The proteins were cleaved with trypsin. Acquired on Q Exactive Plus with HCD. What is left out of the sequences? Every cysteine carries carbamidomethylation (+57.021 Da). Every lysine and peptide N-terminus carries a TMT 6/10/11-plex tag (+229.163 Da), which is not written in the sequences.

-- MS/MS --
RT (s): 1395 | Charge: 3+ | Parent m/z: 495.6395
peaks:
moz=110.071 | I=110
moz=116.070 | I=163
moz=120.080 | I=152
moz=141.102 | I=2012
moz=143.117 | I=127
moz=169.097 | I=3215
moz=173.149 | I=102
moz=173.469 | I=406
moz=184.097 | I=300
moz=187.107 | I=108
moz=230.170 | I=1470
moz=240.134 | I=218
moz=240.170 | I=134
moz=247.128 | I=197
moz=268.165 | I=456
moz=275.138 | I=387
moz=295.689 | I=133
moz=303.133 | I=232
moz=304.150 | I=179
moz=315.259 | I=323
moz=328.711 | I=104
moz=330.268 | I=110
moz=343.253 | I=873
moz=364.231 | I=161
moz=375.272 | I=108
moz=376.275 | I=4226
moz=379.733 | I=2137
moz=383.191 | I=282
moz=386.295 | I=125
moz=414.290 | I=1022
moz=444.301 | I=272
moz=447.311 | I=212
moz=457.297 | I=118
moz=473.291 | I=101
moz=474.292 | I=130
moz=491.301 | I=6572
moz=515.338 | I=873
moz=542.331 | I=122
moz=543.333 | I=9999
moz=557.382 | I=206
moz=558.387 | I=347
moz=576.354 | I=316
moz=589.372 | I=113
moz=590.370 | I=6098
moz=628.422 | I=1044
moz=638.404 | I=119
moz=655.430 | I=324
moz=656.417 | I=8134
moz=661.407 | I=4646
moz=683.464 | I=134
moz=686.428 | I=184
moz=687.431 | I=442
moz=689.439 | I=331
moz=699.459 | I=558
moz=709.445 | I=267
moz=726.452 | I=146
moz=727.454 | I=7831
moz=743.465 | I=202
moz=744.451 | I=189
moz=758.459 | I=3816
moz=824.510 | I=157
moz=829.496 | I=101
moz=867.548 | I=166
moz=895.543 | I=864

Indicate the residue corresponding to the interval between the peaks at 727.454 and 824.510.
The gap comes to 97.056. The residue that fits is proline (P), residue mass 97.053.

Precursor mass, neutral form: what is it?
Evaluating 3 × (m/z − 1.00728) gives 1483.897 Da.

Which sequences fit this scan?
1) LAEIAPAVDK (0.99)

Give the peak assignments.
376.28: y1, 491.30: y2, 590.37: y3, 295.69: y3 2+, 661.41: y4, 758.46: y5, 379.73: y5 2+, 829.50: y6, 343.25: b1, 414.29: b2, 543.33: b3, 656.42: b4, 727.45: b5, 824.51: b6, 895.54: b7, 473.29: y2-H2O, 638.40: b4-H2O, 709.45: b5-H2O, 315.26: a1, 386.30: a2, 515.34: a3, 628.42: a4, 699.46: a5, 867.55: a7, 141.10: int. AP-CO, 169.10: int. AP, 240.13: int. APA, 268.17: int. PAV, 383.19: int. PAVD, 230.17: whole tag

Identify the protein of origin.
Putative rho-GTPase-activating protein (CTHT_0029220, G0S834, Chaetomium thermophilum), residues 52 to 61.

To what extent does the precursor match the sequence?
The mass error is -3.3 ppm, as the calculated m/z is 495.6411.